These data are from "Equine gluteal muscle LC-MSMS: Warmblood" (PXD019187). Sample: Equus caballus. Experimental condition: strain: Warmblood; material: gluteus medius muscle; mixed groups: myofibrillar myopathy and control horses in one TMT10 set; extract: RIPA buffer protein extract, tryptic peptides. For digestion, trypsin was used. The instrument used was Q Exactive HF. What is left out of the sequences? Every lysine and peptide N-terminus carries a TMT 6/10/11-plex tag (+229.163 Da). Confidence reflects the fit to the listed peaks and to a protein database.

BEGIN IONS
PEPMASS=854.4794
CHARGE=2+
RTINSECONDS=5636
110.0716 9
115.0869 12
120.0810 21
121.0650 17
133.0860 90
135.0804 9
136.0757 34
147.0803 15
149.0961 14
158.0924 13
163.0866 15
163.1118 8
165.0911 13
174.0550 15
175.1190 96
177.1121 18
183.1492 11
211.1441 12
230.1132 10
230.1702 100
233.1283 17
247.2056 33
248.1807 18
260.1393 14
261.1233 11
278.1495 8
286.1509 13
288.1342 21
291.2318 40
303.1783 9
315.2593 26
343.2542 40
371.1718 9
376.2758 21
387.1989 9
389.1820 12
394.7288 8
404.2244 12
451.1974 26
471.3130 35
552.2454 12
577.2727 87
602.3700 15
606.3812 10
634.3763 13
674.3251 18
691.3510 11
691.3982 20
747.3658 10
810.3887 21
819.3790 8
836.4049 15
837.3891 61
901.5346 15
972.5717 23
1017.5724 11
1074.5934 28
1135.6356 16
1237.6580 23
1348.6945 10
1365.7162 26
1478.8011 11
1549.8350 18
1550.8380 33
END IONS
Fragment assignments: 175.1190 (y1), 404.2244 (y7++), 1017.5724 (y9), 1074.5934 (y10), 1237.6580 (y11), 1365.7162 (y12), 343.2542 (b1), 471.3130 (b2), 634.3763 (b3), 691.3982 (b4), 901.5346 (b6), 972.5717 (b7), 1135.6356 (b8), 158.0924 (y1-NH3), 1348.6945 (y12-NH3), 315.2593 (a1), 606.3812 (a3), 136.0757 (Imm-Y), 230.1702 (intact tag)
Match: LQYGPLAYILGDR, probability 0.99
Modified residues: only the fixed ones
Chemical formula: C77[13C]4H127N18[15N]O21
Monoisotopic mass: 1706.9558 Da
Intensity explained: 38%
Cleavages seen: 8 of 12
From protein: NADH dehydrogenase [ubiquinone] 1 alpha subcomplex subunit 10, mitochondrial (NDUFA10, A0A9L0SF30)
Position in protein: 36-48
Order taken from the database: P5-L6, I9-D12